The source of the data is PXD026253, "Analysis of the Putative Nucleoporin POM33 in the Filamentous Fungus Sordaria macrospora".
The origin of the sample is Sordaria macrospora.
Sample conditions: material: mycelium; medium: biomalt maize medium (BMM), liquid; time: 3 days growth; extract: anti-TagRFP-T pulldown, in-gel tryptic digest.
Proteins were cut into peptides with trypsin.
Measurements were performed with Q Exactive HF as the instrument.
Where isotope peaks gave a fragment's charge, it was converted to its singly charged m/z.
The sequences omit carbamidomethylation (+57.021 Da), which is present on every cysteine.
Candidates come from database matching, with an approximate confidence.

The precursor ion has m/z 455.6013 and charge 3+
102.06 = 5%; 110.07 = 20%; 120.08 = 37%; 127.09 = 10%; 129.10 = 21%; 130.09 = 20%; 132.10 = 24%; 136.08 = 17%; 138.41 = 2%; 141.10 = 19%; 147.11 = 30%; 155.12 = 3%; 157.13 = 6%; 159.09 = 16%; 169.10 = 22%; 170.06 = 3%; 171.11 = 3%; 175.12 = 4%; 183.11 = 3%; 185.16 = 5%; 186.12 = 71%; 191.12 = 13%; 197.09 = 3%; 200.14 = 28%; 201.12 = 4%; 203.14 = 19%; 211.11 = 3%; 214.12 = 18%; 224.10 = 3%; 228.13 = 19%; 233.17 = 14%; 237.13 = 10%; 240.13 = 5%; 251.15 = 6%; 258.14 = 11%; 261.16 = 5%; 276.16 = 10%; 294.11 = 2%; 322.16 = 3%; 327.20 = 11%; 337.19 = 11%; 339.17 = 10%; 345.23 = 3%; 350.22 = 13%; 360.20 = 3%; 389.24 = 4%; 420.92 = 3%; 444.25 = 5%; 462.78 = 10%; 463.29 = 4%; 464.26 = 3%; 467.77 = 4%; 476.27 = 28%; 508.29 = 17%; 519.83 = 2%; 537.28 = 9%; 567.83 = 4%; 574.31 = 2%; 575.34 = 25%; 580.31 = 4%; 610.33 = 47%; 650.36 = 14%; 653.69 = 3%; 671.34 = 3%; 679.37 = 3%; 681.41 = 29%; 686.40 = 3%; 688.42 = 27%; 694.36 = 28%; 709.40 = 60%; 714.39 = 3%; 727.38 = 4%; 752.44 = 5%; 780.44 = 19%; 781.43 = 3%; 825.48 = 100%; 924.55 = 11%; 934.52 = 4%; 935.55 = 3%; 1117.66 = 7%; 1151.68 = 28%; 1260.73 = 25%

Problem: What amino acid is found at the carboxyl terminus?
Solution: Lysine [K].

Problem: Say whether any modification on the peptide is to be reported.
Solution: No modifications to list.

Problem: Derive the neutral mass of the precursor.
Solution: The calculation (m/z − 1.00728) × 3 returns 1363.782 Da.

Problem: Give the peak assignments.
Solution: 147.11 is y1 | 276.16 is y2 | 389.24 is y3 | 476.27 is y4 | 575.34 is y5 | 688.42 is y6 | 825.48 is y7 | 924.55 is y8 | 462.78 is y8(2+) | 1151.68 is y10 | 214.12 is b2 | 129.10 is y1-18 | 130.09 is y1-17 | 258.14 is y2-18 | 567.83 is y10-17(2+) | 197.09 is b2-17 | 186.12 is a2 | 327.20 is internal VNL | 350.22 is internal LVH | 464.26 is internal NLVH | 102.06 is immonium E | 110.07 is immonium H

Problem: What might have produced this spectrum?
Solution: NVNLVHIVSLEK
ID confidence: near certain